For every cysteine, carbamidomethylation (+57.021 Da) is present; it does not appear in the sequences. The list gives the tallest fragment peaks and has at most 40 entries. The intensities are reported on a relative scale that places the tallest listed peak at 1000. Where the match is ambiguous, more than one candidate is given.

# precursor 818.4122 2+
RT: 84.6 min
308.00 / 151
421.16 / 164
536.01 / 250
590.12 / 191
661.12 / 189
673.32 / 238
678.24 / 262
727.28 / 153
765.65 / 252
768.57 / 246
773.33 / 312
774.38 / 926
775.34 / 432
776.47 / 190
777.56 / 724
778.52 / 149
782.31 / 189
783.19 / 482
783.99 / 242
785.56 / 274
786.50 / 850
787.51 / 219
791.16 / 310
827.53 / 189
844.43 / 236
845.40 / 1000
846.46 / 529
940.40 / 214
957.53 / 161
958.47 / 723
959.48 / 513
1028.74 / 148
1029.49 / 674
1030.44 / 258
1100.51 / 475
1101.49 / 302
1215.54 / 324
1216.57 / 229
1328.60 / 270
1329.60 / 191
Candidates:
1. CM[Oxidation]LDAALATLNTHGK[Label:2H(4)] (high, 99%)
Formula: C67H110[2H]4N20O23S2
Bond coverage: 8 of 14
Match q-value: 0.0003
Source protein: Stalled ribosome sensor GCN1 (GCN1, Q92616)
Residues the ladder does not order: C1-M2, L10-K15
Fragment ions: 308.00 is b2, 421.16 is b3, 536.01 is b4, 590.12 is b5-NH3, 661.12 is b6-NH3, 673.32 is y6, 678.24 is b6, 773.33 is b7-H2O, 774.38 is y7, 775.34 is y7 isotope, 791.16 is b7, 845.40 is y8, 846.46 is y8 isotope, 940.40 is y9-H2O, 958.47 is y9, 959.48 is y9 isotope, 1029.49 is y10, 1030.44 is y10 isotope, 1100.51 is y11, 1101.49 is y11 isotope, 1215.54 is y12, 1216.57 is y12 isotope, 1328.60 is y13, 1329.60 is y13 isotope

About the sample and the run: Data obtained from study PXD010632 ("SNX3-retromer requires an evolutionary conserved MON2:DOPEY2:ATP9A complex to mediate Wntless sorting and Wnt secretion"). Species sampled: Homo sapiens. SILAC-labelled (light/medium/heavy) RPE-1 cells lysed in NP40 buffer; GFP nanotrap immunoisolation; pooled beads eluted in LDS buffer; SDS-PAGE separation; LC-MS/MS on LTQ Orbitrap Velos. Recorded for this sample: strain: RPE-1; material: cell lysate; extract: GFP nanotrap immunoprecipitation; silac channels: GFP (light), GFP-SNX3 (medium), GFP-SNX12 (heavy). Digestion of the proteins employed trypsin. Acquisition details: instrument LTQ Orbitrap Velos, fragmentation CID. Low-resolution MS/MS; allow 0.5 m/z on fragment masses.